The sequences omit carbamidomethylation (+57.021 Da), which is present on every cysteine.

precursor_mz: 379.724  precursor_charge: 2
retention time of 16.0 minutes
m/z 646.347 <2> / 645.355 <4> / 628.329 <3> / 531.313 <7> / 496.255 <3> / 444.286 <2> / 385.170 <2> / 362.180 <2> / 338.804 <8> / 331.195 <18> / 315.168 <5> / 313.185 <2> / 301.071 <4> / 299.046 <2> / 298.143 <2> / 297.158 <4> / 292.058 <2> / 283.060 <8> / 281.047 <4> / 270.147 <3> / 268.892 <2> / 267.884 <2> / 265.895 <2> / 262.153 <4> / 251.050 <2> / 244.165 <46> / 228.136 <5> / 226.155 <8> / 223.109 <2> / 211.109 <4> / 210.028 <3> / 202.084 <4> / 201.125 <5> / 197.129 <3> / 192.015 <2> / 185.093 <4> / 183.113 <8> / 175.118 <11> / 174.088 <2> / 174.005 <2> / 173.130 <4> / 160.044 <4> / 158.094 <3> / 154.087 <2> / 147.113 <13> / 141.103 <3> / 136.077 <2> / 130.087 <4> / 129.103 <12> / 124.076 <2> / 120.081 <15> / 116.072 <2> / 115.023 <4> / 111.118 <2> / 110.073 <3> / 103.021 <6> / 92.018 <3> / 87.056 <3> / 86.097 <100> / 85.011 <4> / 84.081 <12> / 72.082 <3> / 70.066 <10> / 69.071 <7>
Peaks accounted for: 147.113 (y1); 244.165 (y2); 331.195 (y3); 444.286 (y4); 531.313 (y5); 645.355 (y6); 228.136 (b2); 315.168 (b3); 129.103 (y1-H2O); 130.087 (y1-NH3); 226.155 (y2-H2O); 313.185 (y3-H2O); 628.329 (y6-NH3); 211.109 (b2-NH3); 297.158 (b3-H2O); 298.143 (b3-NH3); 173.130 (internal-SL-CO); 174.088 (internal-NS-CO); 183.113 (internal-SL-H2O); 185.093 (internal-SP); 201.125 (internal-SL); 202.084 (internal-NS); 70.066 (immonium P); 84.081 (immonium K-NH3); 86.097 (immonium L/I); 87.056 (immonium N)
Interpretation: INSLSPK
Confidence in the match: 0.99
Chemical formula: C33H59N9O11; Calculated monoisotopic mass: 757.4334 Da; Explained intensity: 68%; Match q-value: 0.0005; Protein: Leucine-rich glioma-inactivated protein 1 (Lgi1, Q9JIA1); Residues: 211-217; Residues whose order the peaks leave open: none

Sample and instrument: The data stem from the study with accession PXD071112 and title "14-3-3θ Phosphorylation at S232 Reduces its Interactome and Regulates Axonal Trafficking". The sample under study is from Mus musculus. Conditions of this sample: material: cerebral cortex; genotype: 14-3-3θ S232A knock-in; sex: male; time: 3 months of age; extract: anti-14-3-3θ immunoprecipitation. The enzyme used for digestion was trypsin. The instrument in this experiment was LTQ Orbitrap Velos; ions were fragmented by HCD.